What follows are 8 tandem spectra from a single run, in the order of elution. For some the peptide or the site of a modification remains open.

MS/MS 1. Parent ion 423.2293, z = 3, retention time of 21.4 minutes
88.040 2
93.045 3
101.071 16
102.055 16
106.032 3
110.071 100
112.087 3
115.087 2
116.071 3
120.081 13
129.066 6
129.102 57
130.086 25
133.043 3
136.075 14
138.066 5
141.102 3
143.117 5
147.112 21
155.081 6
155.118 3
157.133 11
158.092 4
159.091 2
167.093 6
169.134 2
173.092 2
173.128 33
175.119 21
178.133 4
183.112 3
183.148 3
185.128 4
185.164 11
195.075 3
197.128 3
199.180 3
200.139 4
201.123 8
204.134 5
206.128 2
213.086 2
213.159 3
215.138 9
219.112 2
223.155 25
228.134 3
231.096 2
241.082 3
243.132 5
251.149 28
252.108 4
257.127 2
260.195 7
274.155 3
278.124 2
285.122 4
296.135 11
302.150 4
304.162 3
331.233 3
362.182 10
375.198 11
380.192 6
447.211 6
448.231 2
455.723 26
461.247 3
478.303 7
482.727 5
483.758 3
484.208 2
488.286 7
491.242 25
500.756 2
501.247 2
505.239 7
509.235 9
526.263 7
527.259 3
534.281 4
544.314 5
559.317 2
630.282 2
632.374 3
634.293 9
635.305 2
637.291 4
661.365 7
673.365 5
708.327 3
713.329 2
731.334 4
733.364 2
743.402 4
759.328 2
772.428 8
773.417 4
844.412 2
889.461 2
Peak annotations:
immonium E: 102.055
immonium H: 110.071
immonium R-NH3: 112.087
y1-NH3: 158.092
a2: 173.128
y1: 175.119
b2-H2O: 183.112
b2: 201.123
y2: 304.162
y3: 375.198
y8 2+: 483.758
y4: 488.286
y9 2+: 534.281
y5: 559.317
y6: 673.365
y7: 772.428
Proposed peptides:
  SLTH[Carbamidomethyl]VNALAER | 75%

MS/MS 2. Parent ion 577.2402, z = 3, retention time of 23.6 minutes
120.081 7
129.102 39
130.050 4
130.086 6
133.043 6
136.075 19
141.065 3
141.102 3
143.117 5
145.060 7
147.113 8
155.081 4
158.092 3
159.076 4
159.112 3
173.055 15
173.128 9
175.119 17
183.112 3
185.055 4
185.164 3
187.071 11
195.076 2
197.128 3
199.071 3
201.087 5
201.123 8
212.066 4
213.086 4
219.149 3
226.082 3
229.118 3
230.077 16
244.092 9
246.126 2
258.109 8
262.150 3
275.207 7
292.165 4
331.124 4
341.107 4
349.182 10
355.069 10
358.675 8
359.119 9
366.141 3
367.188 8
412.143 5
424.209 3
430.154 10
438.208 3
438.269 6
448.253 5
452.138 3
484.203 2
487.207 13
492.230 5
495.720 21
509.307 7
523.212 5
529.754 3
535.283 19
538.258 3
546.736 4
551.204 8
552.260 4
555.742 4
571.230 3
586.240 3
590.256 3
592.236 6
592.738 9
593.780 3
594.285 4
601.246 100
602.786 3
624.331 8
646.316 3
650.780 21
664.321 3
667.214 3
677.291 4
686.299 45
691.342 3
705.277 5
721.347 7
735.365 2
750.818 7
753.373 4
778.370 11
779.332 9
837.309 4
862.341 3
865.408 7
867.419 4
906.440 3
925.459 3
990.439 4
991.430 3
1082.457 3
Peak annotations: -
Proposed peptides: unidentified

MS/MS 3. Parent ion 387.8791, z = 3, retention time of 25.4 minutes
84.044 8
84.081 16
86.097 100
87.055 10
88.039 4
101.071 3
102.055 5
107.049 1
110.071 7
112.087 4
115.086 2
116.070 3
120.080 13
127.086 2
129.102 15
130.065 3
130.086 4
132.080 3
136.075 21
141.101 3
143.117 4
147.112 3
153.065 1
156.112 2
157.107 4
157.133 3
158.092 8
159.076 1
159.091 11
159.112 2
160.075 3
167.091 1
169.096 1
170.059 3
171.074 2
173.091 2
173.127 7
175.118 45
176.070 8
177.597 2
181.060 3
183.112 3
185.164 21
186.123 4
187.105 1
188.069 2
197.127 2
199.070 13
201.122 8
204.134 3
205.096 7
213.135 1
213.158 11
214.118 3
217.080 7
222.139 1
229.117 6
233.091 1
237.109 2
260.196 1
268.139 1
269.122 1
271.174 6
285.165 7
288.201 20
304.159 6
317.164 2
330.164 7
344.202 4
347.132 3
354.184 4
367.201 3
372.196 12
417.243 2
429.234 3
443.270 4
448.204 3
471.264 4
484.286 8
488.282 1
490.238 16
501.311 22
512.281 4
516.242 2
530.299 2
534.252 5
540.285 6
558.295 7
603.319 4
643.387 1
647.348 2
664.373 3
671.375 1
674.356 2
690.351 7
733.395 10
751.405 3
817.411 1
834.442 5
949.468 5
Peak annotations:
immonium E-H2O: 84.044
immonium L/I: 86.097
immonium Q: 101.071
immonium E: 102.055
immonium R-NH3: 112.087
y1-H2O: 157.107
y1-NH3: 158.092
immonium W: 159.091
y1: 175.118
b3-H2O 2+: 177.597
y3-NH3 2+: 237.109
b2-NH3: 268.139
b2: 285.165
y2: 304.159
a3: 344.202
b3-H2O: 354.184
b3: 372.196
b7 2+: 429.234
a4: 443.270
b4: 471.264
y3: 490.238
internal SLWE: 516.242
a5: 530.299
b5-H2O: 540.285
b5: 558.295
y4: 603.319
a6: 643.387
b6: 671.375
y5: 690.351
Proposed peptides:
  RQSVSLWER as its M+1 isotope | 99%
Molecular formula: C50H81N17O15
Theoretical neutral mass: 1159.6098 Da
Explained intensity: 44%
Stretches of unproven order: R1-Q2

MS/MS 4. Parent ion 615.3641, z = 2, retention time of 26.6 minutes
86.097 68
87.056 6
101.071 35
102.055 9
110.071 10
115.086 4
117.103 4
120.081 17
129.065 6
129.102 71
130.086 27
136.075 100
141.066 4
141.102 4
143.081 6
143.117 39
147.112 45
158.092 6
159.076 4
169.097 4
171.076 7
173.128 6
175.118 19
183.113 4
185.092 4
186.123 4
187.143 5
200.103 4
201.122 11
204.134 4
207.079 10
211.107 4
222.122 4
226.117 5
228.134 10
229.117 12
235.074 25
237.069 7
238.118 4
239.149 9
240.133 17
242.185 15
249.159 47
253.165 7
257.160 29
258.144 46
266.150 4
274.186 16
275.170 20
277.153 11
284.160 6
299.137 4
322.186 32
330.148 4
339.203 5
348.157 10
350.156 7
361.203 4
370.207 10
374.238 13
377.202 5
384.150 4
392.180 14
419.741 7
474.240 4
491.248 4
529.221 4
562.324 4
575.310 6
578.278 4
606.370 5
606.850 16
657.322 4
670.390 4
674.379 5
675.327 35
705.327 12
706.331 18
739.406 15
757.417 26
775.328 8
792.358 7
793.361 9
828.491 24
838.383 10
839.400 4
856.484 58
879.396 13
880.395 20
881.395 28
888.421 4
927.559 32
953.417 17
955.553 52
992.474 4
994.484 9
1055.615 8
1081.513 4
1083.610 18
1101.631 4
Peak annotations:
immonium L/I: 86.097
immonium Q: 101.071
y1-H2O: 129.102
y1-NH3: 130.086
y1: 147.112
b2-NH3: 253.165
y2-H2O: 257.160
y2-NH3: 258.144
y2: 275.170
b6-H2O 2+: 370.207
y3: 374.238
b7-H2O 2+: 419.741
precursor-NH3 2+: 606.850
b5: 670.390
b6-H2O: 739.406
b6: 757.417
a7: 828.491
b7: 856.484
a8: 927.559
b8: 955.553
a9: 1055.615
b9: 1083.610
Proposed peptides:
  IRE[Carbamidomethyl]LTSVVQK | 60%

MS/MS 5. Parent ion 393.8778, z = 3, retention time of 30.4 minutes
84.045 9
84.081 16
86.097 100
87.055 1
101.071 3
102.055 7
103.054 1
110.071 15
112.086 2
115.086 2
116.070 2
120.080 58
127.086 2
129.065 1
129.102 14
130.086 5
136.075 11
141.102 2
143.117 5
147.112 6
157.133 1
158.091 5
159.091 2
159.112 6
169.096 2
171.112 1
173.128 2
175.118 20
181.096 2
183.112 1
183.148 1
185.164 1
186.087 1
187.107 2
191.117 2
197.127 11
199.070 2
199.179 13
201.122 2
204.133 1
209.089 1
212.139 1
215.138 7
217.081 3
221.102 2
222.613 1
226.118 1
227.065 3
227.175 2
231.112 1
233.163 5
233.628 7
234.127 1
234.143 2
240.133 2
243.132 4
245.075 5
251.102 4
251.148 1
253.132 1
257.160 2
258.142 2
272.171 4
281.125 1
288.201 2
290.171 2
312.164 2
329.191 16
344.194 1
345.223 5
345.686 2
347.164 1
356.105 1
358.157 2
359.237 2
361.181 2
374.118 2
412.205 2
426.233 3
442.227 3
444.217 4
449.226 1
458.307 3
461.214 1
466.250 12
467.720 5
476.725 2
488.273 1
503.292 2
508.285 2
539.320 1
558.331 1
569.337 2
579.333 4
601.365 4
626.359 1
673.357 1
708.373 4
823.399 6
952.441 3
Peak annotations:
immonium E-H2O: 84.045
immonium L/I: 86.097
immonium E: 102.055
immonium H: 110.071
immonium R-NH3: 112.086
y1-NH3: 158.091
y1: 175.118
a2: 199.179
internal LE-CO: 215.138
internal ED-CO: 217.081
internal ED-H2O: 227.065
b2: 227.175
y4 2+: 233.628
internal LE: 243.132
internal ED: 245.075
internal LH: 251.148
y2: 272.171
y5 2+: 290.171
y3-NH3: 312.164
y3: 329.191
y6-H2O 2+: 345.686
internal EDE-H2O: 356.105
internal LED: 358.157
internal EDE: 374.118
y7 2+: 412.205
y4-NH3: 449.226
y4: 466.250
y8-H2O 2+: 467.720
y8 2+: 476.725
y5: 579.333
y6: 708.373
y7: 823.399
y8: 952.441
Proposed peptides:
  LLEDELHGPR as its M+1 isotope | 99%
Molecular formula: C51H83N15O17
Theoretical neutral mass: 1177.6091 Da
Explained intensity: 53%
Stretches of unproven order: none

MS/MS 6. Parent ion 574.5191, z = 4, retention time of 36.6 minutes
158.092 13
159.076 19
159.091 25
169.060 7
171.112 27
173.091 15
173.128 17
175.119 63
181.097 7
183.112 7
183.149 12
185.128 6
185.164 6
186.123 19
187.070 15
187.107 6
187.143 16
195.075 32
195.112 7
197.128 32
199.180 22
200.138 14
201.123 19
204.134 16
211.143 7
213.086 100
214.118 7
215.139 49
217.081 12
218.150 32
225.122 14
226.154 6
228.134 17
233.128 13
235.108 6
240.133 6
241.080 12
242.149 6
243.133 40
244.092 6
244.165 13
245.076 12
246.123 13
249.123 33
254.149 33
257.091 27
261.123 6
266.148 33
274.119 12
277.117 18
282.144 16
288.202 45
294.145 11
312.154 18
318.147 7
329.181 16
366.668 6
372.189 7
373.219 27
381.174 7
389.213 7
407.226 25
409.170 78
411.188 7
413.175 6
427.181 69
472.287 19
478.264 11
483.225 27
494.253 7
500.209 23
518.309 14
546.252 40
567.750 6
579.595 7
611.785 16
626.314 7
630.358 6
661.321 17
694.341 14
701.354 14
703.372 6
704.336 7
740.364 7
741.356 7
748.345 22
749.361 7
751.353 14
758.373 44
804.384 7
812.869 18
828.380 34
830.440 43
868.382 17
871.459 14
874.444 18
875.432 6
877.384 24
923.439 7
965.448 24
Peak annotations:
a2: 159.076
b2-H2O: 169.060
b2: 187.070
y2-H2O: 200.138
y2-NH3: 201.123
y2: 218.150
b3-H2O: 282.144
y5 2+: 312.154
y3-H2O: 329.181
b4-H2O: 411.188
y10 2+: 626.314
y6: 694.341
y12 2+: 748.345
y13 2+: 812.869
b14-NH3 2+: 828.380
y14-H2O 2+: 868.382
y14 2+: 877.384
Proposed peptides:
  EGLEIEEDED[Carbamidomethyl]EKKAFEEAK | 15%
  EGLEIEEDEDE[Carbamidomethyl]KKAFEEAK | 10%
Positional isomers that this scan does not fully resolve.

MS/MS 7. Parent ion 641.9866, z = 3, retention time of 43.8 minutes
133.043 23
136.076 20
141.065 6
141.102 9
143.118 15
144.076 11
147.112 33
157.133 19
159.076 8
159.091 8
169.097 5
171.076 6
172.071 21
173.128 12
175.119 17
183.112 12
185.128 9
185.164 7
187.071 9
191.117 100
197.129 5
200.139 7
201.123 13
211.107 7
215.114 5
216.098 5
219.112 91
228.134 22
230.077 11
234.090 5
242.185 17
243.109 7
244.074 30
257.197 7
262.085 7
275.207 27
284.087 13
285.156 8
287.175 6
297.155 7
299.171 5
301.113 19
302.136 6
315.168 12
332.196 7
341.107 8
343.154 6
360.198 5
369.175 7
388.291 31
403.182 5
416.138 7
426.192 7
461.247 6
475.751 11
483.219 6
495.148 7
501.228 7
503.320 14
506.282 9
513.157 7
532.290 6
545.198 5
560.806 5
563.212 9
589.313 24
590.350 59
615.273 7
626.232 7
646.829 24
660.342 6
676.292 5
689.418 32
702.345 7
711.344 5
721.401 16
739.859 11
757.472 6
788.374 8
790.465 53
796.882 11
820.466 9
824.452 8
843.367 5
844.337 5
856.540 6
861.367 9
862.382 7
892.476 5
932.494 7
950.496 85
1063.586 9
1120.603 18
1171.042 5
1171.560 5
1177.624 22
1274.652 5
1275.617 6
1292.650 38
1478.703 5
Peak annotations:
immonium C(cam): 133.043
internal NG-CO: 144.076
y1: 147.112
internal AI-CO: 157.133
internal GE-CO: 159.076
internal NG: 172.071
internal TV-CO: 173.128
internal TV-H2O: 183.112
internal AI: 185.128
internal GE: 187.071
a2: 191.117
internal IN-CO: 200.139
internal TV: 201.123
b2: 219.112
internal IN: 228.134
internal N[Deamidated]GG: 230.077
internal C[Carbamidomethyl]T-CO: 234.090
internal LK: 242.185
internal C[Carbamidomethyl]T-H2O: 244.074
y2-H2O: 257.197
internal C[Carbamidomethyl]T: 262.085
y2: 275.207
internal ING: 285.156
internal AIN: 299.171
internal NGE: 301.113
internal VSD: 302.136
b3: 332.196
y3: 388.291
internal TVSD: 403.182
internal NGEN[Deamidated]: 416.138
y8 2+: 475.751
y4: 503.320
y9 2+: 532.290
y10 2+: 560.806
y11 2+: 589.313
y5: 590.350
b6-NH3: 615.273
y12 2+: 646.829
y6: 689.418
y13-H2O 2+: 702.345
y13 2+: 711.344
y14 2+: 739.859
y15-NH3 2+: 788.374
y7: 790.465
y15 2+: 796.882
b9-H2O: 843.367
b9: 861.367
y8-H2O: 932.494
y8: 950.496
y9: 1063.586
y10: 1120.603
y11: 1177.624
y12-NH3: 1275.617
y12: 1292.650
y14: 1478.703
Proposed peptides:
  FAINGEN[Deamidated]GGIC[Carbamidomethyl]TVSDLKK | 99%
Molecular formula: C82H134N22O29S
Theoretical neutral mass: 1922.9408 Da
Explained intensity: 76%
Stretches of unproven order: F1-A2

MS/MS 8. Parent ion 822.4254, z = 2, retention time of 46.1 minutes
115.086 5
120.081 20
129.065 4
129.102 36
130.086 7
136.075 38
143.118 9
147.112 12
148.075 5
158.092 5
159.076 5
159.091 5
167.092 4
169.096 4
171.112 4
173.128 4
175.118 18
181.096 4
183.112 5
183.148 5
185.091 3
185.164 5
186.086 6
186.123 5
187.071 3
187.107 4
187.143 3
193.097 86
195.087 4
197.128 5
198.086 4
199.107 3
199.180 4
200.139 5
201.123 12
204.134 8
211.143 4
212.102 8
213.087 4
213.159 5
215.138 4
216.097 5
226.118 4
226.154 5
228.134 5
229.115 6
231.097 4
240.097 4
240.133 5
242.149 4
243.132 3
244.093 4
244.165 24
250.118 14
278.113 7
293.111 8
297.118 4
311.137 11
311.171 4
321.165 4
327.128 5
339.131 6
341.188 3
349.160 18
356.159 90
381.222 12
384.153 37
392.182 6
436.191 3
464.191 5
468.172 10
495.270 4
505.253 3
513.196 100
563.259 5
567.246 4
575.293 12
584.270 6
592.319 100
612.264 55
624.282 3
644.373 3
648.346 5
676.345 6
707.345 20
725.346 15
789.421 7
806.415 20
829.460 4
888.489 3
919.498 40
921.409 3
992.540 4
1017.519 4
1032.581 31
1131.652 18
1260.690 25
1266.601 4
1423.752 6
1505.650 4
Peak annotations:
y1-H2O: 129.102
y1-NH3: 130.086
immonium Y: 136.075
y1: 147.112
internal DP-CO: 185.091
internal VI-CO: 185.164
a1: 193.097
internal PN: 212.102
internal DP: 213.087
internal VI: 213.159
y2-H2O: 226.154
y2: 244.165
internal YE: 293.111
internal DPN: 327.128
internal PNH: 349.160
a2: 356.159
y3: 381.222
b2: 384.153
internal YEV: 392.182
internal DPNH: 464.191
y4: 495.270
b3: 513.196
y5-NH3: 575.293
a4: 584.270
y5: 592.319
b4: 612.264
y6: 707.345
b5: 725.346
y7: 806.415
y8: 919.498
y9: 1032.581
y10: 1131.652
y11: 1260.690
y12: 1423.752
Proposed peptides:
  [Carbamidomethyl]-YYEVILVDPNHPK | 90%
Molecular formula: C77H114N18O22
Theoretical neutral mass: 1642.8355 Da
Explained intensity: 71%
Stretches of unproven order: none

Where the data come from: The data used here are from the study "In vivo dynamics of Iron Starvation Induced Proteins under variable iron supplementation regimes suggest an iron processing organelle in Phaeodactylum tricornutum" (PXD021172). Biological source: Phaeodactylum tricornutum. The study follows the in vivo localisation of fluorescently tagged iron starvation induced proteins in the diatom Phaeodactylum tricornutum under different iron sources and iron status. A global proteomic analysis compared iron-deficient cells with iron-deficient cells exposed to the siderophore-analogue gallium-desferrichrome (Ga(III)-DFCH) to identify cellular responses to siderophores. Conditions of this sample: material: cells. Proteolysis: trypsin. The instrument in this experiment was Q Exactive Plus.